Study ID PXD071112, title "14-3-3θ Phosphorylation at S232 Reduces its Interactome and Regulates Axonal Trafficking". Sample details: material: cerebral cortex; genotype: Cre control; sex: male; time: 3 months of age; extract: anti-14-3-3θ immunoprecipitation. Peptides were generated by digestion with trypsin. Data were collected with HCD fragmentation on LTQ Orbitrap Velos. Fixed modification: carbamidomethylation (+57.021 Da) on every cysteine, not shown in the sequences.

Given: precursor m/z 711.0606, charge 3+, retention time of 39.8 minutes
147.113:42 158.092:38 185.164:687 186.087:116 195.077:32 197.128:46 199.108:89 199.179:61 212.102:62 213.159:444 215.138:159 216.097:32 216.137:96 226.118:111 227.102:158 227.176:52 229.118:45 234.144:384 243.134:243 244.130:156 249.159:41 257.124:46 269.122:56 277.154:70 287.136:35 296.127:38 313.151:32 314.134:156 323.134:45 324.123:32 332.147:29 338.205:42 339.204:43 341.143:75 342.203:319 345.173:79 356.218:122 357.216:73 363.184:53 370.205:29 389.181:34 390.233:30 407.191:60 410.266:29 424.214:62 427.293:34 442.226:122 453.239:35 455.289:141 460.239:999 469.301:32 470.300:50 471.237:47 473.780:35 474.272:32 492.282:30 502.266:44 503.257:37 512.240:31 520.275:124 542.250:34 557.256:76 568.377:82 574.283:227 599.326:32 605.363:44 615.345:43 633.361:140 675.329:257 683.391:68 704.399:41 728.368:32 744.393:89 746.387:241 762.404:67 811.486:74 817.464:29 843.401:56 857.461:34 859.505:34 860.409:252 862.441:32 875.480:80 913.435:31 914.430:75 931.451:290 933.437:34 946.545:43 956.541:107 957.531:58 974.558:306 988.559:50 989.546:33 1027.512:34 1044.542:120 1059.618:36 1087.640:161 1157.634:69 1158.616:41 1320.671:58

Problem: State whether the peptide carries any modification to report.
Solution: No modifications to list.

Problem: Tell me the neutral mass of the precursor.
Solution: From (m/z − 1.00728) × 3 we get 2130.160 Da.

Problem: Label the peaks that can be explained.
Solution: 147.113 y1 +K, 244.130 y4++ +PEN, 860.409 y8, 931.451 y9 +A, 1044.542 y10 +I, 1157.634 y11 +L, 1320.671 y12 +Y, 213.159 b2 +VL, 342.203 b3 +E, 455.289 b4 +L, 568.377 b5 +L, 683.391 b6 +D, 811.486 b7 +K, 974.558 b8 +Y, 1087.640 b9 +L, 843.401 y8-NH3, 913.435 y9-H2O, 914.430 y9-NH3, 1027.512 y10-NH3, 956.541 b8-H2O, 957.531 b8-NH3, 185.164 a2, 427.293 a4, 269.122 int(ATN-H2O), 287.136 int(ATN), 313.151 int(TNP), 323.134 int(NPE-H2O), 338.205 int(LEL-H2O), 341.143 int(NPE), 356.218 int(LEL), 357.216 int(LDK), 407.191 int(DKY), 469.301 int(LELL), 470.300 int(LLDK), 520.275 int(LDKY)

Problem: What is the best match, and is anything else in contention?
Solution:
  VLELLDKYLIASATNPENK, probability 0.99

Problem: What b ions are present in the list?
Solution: b2, b3, b4, b5, b6, b7, b8 and b9.

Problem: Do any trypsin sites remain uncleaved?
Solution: 1, located after K7.

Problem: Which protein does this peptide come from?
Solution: 14-3-3 protein (Gm7977, A8C8N6), residues 2 to 20.

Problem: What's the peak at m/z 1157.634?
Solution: The ion at m/z 1157.634 is y11, corresponding to the last 11 residues (LIASATNPENK), charge 1+.